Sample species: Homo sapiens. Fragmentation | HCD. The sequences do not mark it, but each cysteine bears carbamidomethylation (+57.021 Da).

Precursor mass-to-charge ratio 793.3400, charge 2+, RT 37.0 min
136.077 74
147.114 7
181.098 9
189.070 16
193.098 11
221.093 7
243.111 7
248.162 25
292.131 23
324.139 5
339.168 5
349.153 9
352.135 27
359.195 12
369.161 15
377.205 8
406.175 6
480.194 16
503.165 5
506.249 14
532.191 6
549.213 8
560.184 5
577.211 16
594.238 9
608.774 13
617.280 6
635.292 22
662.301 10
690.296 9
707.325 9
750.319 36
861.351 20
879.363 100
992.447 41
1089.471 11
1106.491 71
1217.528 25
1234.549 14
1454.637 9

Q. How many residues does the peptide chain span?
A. It contains 13 residues.

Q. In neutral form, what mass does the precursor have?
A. The value is 1584.665 Da, the product of (m/z − 1.00728) and 2.

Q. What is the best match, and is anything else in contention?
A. MGYQNIEDEEETK [very high, 99%]

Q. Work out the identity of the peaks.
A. 147.114 (y1), 248.162 (y2), 377.205 (y3), 506.249 (y4), 635.292 (y5), 750.319 (y6), 879.363 (y7), 992.447 (y8), 1106.491 (y9), 1234.549 (y10), 1454.637 (y12), 189.070 (b2), 352.135 (b3), 480.194 (b4), 594.238 (b5), 707.325 (b6), 359.195 (y3-H2O), 617.280 (y5-H2O), 861.351 (y7-H2O), 1089.471 (y9-NH3), 1217.528 (y10-NH3), 608.774 (y10-H2O^2), 577.211 (b5-NH3), 690.296 (b6-NH3), 324.139 (a3), 193.098 (internal-GY-CO), 221.093 (internal-GY), 243.111 (internal-QN), 292.131 (internal-YQ), 349.153 (internal-GYQ), 406.175 (internal-YQN), 503.165 (internal-EDEE), 136.077 (immonium Y)

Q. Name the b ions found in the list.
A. b2, b3, b4, b5 and b6.